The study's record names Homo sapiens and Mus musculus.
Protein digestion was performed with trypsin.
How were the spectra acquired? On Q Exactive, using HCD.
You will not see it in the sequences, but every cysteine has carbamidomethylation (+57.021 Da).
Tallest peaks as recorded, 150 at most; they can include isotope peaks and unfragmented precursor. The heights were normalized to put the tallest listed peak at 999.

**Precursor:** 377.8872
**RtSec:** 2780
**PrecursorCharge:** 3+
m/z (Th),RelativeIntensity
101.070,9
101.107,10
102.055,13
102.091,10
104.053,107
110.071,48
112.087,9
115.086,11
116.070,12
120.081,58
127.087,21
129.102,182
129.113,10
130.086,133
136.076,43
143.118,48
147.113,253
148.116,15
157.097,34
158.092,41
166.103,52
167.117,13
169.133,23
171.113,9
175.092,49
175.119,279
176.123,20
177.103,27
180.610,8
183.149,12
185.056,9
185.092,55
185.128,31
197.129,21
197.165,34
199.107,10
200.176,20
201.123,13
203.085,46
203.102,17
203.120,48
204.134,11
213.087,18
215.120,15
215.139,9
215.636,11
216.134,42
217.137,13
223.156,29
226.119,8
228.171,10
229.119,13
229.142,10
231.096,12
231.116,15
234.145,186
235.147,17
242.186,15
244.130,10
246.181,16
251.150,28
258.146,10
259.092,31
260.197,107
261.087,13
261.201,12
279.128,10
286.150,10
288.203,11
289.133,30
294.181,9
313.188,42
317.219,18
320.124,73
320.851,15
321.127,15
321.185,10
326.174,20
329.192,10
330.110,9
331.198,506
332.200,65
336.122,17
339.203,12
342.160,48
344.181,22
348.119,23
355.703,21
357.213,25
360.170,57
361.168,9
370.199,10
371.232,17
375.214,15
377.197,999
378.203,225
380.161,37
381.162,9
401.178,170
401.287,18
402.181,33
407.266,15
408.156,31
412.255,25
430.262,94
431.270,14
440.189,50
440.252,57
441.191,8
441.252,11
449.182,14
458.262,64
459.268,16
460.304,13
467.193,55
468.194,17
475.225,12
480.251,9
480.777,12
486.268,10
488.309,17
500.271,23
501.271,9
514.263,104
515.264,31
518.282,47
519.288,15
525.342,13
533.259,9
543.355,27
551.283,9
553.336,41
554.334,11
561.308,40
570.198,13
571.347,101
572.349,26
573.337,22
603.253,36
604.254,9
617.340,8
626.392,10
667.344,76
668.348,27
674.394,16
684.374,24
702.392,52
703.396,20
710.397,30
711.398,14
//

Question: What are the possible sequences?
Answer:
  KVETLMVPSK | near certain

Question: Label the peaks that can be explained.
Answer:
y1	147.113
y2	234.145
y3	331.198
y3 2+	166.103
y4	430.262
y4 2+	215.636
y5	561.308
y6	674.394
b2	228.171
b3	357.213
b4	458.262
b5	571.347
b6	702.392
y1-H2O	129.102
y1-NH3	130.086
y2-H2O	216.134
y3-H2O	313.188
y3-H2O 2+	157.097
y4-H2O	412.255
b3-H2O	339.203
b4-H2O	440.252
b5-H2O	553.336
b6-H2O	684.374
a1	101.107
a2	200.176
int(VP-CO)	169.133
int(PS)	185.092
int(VP)	197.129
int(VE-CO)	201.123
int(ET-CO)	203.102
int(MV-CO)	203.120
int(ET-H2O)	213.087
int(TL)	215.139
int(VE)	229.119
int(ET)	231.096
int(MV)	231.116
int(ETL-H2O)	326.174
int(ETL)	344.181
int(LMVP)	441.252
int(ETLM)	475.225
immonium E	102.055
immonium M	104.053
y1 M+1	148.116
y2-H2O M+1	217.137
y2 M+1	235.147
y3 M+1	332.200
b4 M+1	459.268
b5 M+1	572.349
b6 M+1	703.396

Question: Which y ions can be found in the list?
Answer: y1, y2, y3, y4, y5 and y6.